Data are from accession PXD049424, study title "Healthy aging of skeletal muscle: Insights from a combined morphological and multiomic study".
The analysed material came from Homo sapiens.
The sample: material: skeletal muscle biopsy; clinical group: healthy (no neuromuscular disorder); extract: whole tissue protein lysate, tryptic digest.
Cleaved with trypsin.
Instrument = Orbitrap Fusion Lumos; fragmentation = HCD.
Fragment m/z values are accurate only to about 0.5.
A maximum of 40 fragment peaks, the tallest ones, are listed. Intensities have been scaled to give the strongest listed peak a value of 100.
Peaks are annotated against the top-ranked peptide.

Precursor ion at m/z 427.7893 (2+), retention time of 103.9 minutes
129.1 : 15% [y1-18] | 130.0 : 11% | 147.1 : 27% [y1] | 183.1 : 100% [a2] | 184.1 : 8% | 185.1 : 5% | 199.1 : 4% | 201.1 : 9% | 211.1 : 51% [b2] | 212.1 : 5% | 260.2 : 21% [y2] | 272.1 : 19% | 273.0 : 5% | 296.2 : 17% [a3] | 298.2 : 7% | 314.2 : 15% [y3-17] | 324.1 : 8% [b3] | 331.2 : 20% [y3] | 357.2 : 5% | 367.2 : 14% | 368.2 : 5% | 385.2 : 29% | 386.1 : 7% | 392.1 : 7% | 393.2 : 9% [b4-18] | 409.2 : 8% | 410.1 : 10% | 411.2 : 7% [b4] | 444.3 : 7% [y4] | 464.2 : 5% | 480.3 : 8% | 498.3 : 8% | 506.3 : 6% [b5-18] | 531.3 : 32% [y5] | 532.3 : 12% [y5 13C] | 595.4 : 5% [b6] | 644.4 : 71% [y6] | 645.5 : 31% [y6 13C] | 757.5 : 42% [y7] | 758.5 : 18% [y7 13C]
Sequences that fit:
#1 PLISIALK, almost certain, 99%
Modified residues: none | Molecular formula: C41H75N9O10 | Share of listed intensity explained: 74% | From protein: Phosphoglucomutase-1 (PGM1, P36871) | Protein positions: 538-545 | Protein's organism: Homo sapiens | Peptide ends: one end was not made by the enzyme | Residues the ladder does not order: none